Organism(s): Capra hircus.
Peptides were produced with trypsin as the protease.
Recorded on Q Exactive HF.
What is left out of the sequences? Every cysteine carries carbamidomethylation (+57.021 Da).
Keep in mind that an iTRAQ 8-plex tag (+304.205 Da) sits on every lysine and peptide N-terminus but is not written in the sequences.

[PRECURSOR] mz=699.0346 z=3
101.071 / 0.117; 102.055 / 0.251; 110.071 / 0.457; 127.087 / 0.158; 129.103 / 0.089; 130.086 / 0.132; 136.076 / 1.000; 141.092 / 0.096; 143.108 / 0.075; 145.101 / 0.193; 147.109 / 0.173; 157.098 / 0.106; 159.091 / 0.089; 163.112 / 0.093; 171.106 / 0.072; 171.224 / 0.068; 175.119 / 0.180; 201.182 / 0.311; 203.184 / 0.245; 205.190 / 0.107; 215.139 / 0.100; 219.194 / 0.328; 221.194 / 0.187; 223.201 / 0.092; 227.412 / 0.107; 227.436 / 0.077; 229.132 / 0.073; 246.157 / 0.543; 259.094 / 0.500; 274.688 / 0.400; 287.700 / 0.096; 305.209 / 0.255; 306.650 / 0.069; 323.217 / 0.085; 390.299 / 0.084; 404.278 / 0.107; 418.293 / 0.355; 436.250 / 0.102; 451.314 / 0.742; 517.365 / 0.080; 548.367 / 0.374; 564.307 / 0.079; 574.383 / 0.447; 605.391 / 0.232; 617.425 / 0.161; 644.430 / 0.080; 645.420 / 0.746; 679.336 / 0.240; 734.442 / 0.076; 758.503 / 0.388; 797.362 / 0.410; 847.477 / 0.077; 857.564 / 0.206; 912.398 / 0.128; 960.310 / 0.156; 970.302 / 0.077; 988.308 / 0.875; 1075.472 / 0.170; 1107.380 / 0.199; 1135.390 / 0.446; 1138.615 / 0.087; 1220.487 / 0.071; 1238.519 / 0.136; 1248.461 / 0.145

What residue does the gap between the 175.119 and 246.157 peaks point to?
The separation is 71.038, consistent with alanine (A) at residue mass 71.037.

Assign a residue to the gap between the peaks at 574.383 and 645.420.
gap=71.037; residue=alanine (A); residue mass=71.037

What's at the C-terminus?
R, that is, arginine.

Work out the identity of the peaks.
175.12 → y1
246.16 → y2
306.65 → y5²⁺
797.36 → y7
912.40 → y8
1075.47 → y9
1238.52 → y10
418.29 → b1
517.37 → b2
574.38 → b3
645.42 → b4
758.50 → b5
857.56 → b6
229.13 → y2-NH3
1220.49 → y10-H2O
390.30 → a1
617.43 → a4
101.07 → immonium Q
110.07 → immonium H
136.08 → immonium Y

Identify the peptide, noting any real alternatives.
LVGAIVYYDGQHNDAR (0.99)

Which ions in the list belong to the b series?
b1, b2, b3, b4, b5 and b6.

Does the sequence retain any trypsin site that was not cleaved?
Zero missed sites.